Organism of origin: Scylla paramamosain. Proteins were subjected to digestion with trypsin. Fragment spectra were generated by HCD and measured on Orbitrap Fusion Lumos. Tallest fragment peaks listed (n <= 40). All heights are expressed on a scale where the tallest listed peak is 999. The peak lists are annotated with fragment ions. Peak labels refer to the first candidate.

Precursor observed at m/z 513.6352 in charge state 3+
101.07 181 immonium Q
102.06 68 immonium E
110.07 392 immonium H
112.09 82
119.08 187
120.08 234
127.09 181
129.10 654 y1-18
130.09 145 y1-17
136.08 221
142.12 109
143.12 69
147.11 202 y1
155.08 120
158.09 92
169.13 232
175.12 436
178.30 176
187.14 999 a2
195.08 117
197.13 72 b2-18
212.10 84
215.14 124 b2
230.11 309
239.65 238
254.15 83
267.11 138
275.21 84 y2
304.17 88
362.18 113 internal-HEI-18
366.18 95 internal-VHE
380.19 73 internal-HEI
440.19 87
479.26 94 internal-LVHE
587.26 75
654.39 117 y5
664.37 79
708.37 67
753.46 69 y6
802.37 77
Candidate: TITQTQLVHEIKK
Estimated confidence: 90%
PTMs: none
Monoisotopic mass: 1537.8828 Da
Precursor error: +0.6 ppm
Explained intensity: 49%
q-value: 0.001
Precursor neutral mass: 1537.884 Da
Order not shown by the fragments: T1-I2, T3-L7, H9-I11